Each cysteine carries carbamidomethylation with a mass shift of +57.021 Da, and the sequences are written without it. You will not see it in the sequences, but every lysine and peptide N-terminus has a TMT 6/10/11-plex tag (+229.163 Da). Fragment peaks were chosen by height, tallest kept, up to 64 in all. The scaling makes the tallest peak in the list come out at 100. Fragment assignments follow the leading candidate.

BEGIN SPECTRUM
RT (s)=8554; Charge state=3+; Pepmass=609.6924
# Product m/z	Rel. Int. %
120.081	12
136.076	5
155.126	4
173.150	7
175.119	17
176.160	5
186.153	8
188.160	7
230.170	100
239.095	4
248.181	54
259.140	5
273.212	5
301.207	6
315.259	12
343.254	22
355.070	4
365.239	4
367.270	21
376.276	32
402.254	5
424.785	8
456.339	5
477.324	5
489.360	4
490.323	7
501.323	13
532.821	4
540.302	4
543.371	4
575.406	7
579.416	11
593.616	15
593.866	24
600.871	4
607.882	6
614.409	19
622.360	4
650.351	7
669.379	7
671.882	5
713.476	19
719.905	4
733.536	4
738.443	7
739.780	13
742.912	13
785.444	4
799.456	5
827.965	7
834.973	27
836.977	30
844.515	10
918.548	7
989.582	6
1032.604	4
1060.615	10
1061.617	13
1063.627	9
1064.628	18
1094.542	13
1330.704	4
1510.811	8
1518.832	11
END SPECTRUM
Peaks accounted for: 230.170 tag ion, 376.276 y1+, 343.254 b1+, 367.270 y2++, 1064.628 y5+, 742.912 y8++, 1094.542 b7+, 120.081 immonium F, 315.259 a1+, 424.785 y3++, 650.351 b3+, 669.379 y7++, 490.323 b2+, 622.360 a3+, 532.821 y5++, 733.536 y2+
Candidate peptides:
1) LFCLSEDKK (0.99)
Modified residues: only the fixed ones | Precursor mass error: -1.5 ppm | Matched intensity: 38% | Cleavages seen: 7 of 8 | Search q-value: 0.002 | From protein: Cofilin-1 (CFL1, P23528) | Residues: 37-45 | Organism: Homo sapiens | Stretches of unproven order: S5-E6

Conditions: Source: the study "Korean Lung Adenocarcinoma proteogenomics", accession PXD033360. The sample analysed here came from Homo sapiens. The sample: material: lung tissue; clinical group: never-smoker lung adenocarcinoma without EGFR or ALK alteration; extract: tryptic peptides, high-pH reversed-phase fraction, global proteome; fraction: 22. Proteins were cut into peptides with trypsin. Acquired on Q Exactive with HCD.